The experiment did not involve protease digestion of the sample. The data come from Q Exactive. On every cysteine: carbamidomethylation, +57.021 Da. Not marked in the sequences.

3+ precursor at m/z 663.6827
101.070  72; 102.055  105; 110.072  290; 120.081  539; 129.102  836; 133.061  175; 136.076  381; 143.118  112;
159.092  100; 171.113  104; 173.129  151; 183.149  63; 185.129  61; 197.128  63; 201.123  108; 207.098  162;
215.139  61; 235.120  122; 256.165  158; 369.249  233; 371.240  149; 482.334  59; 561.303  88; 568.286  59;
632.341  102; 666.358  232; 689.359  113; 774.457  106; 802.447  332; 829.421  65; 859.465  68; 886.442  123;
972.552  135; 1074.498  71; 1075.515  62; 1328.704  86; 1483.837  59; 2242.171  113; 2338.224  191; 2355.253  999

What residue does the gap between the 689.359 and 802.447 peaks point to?
They sit 113.088 apart, and that matches leucine or isoleucine (L/I) (residue mass 113.084).

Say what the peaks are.
y1 +N 133.061
y6 666.358
y7 +Y 829.421
y8 +G 886.442
y10 +GM 1074.498
b2 +VA 171.113
b6 632.341
b7 +G 689.359
b8 +I 802.447
b10 +LG 972.552
a2 143.118
imm. H 110.072
imm. F 120.081
imm. Y 136.076

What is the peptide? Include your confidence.
VAAKFDGILGMGYPHISVN
Match confidence: 99%
Next best: none close

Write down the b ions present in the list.
b2, b6, b7, b8 and b10.

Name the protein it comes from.
Cathepsin D (Ctsd, P18242), residues 189 to 207; the same sequence is also encoded elsewhere (other genes: 1).

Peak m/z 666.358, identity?
The signal at m/z 666.358 corresponds to y6, namely the last 6 residues (PHISVN), charge 1+.